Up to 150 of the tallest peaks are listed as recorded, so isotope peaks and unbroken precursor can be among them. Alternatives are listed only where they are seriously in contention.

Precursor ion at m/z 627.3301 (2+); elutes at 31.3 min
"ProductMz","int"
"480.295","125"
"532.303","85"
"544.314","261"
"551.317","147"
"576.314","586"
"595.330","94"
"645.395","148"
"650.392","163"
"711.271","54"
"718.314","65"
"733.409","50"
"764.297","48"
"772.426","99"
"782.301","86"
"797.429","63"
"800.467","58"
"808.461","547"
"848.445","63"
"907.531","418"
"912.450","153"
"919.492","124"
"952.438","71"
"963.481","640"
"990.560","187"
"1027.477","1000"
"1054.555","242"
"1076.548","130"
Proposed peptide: LIDDM[Oxidation]VAYAVK
Confidence: 99%
Calculated mass: 1252.6373 Da | Precursor error: +6.6 ppm | Bonds covered: 5 of 10 | Residues the ladder does not order: A7-K11
Fragment ions:
mz,ion
551.317,y5
650.392,y6
797.429,y7
912.450,y8
1027.477,y9
963.481,y9-CH4SO
595.330,precursor-CH4SO^2

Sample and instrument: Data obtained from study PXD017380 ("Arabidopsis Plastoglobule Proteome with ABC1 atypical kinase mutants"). Sample from Arabidopsis thaliana. Conditions of this sample: strain: Col-0; time: 2.5 weeks growth; medium: soil, 16 hour photoperiod. The proteins had been digested by trypsin. Acquired on Q Exactive.